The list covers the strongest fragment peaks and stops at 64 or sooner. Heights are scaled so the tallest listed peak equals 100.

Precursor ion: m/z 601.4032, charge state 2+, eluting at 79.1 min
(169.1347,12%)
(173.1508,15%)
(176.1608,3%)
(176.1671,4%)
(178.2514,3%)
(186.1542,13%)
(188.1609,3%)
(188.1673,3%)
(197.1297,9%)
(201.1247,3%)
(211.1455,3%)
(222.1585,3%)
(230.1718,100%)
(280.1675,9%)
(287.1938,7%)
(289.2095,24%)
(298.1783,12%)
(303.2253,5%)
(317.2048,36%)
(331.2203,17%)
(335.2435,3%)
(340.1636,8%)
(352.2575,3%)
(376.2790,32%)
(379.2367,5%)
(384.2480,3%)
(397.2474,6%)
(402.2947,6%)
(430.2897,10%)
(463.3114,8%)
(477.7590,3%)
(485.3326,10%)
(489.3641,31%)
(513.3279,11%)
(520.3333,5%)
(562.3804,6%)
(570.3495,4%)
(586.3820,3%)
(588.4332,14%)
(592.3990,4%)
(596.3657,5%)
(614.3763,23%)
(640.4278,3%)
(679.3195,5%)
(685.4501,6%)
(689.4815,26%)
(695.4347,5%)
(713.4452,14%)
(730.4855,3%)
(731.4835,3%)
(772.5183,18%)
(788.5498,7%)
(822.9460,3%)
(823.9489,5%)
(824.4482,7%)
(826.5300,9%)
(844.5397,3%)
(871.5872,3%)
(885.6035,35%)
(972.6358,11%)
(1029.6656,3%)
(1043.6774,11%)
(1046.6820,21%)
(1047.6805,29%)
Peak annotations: 376.2790 is y1, 489.3641 is y2, 588.4332 is y3, 689.4815 is y4, 788.5498 is y5, 885.6035 is y6, 317.2048 is b1, 513.3279 is b3, 614.3763 is b4, 713.4452 is b5, 826.5300 is b6, 596.3657 is b4-H2O, 695.4347 is b5-H2O, 289.2095 is a1, 485.3326 is a3, 586.3820 is a4, 685.4501 is a5, 592.3990 is prec-H2O^2, 169.1347 is internal-PV-CO, 197.1297 is internal-PV, 201.1247 is internal-VT, 280.1675 is internal-PVT-H2O, 298.1783 is internal-PVT, 397.2474 is internal-PVTV, 230.1718 is cleaved tag
Best hit: [TMT6plex]-SPVTVLK[TMT6plex] (firm)
Mods: a TMT 6/10/11-plex tag on the N-terminus and a TMT 6/10/11-plex tag on K7; Precursor mass error: +5.9 ppm; Share of listed intensity explained: 63%; Bond coverage: 6 of 6; Observed mass: 1200.792 Da; Order not shown by the fragments: none

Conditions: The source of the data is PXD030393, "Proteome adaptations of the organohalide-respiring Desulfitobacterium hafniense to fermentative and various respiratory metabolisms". Origin (species): Desulfitobacterium hafniense DCB-2. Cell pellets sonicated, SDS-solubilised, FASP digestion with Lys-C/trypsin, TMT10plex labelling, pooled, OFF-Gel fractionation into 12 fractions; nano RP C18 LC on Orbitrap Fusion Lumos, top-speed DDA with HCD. Sample conditions: strain: DCB-2; material: cells; extract: OFF-Gel peptide fraction; fraction: 12. Digestion: trypsin. Spectra were recorded on Orbitrap Fusion Lumos using HCD fragmentation.